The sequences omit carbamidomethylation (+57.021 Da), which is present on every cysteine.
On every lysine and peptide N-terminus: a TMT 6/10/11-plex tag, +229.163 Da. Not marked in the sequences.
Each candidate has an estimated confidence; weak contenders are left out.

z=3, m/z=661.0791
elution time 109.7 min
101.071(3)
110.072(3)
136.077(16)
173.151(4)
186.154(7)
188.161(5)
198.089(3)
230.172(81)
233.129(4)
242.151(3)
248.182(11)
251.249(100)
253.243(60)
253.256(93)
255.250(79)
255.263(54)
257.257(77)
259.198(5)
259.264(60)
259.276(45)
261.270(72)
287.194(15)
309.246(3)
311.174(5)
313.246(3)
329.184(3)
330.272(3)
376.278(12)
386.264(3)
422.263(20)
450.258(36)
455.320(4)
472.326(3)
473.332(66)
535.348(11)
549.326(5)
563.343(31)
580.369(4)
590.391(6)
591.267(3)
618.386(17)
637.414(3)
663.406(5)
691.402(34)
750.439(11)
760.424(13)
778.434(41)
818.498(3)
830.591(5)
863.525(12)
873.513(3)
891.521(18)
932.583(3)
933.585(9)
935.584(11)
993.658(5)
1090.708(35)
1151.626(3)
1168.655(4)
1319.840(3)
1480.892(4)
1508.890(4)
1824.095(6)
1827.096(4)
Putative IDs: {"GYIQSLPYKPK": "99%"}
Modifications: only the fixed ones; Theoretical neutral mass: 1980.2017 Da; Precursor mass error: +7.0 ppm; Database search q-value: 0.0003; From protein: Mitogen-activated protein kinase (MGAL_10B053474, A0A8B6BY54); Neutral mass: 1980.215 Da; Order taken from the database: none
Peak annotations: 101.071 Imm-Q, 136.077 Imm-Y, 230.172 tag ion, 259.198 a1, 287.194 b1, 311.174 internal IQS-H2O, 329.184 internal IQS, 376.278 y1, 422.263 a2, 450.258 b2, 455.320 y2-H2O, 473.332 y2, 535.348 a3, 563.343 b3, 618.386 internal PYK, 663.406 a4, 691.402 b4, 750.439 a5, 760.424 b5-H2O, 778.434 b5, 830.591 y3, 863.525 a6, 873.513 b6-H2O, 891.521 b6, 993.658 y4, 1090.708 y5, 1480.892 a9, 1508.890 b9

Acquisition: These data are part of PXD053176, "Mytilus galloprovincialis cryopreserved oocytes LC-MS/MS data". Organism: Mytilus galloprovincialis. Experimental condition: material: oocytes; multiplexed conditions: seawater control, DMSO 1.5 M, ethylene glycol 1.5 M, each cryoprotectant with flash freezing or monitored slow freezing; fraction: 8. Protease used: trypsin. The mass spectrometer used for acquisition was LTQ Orbitrap Elite.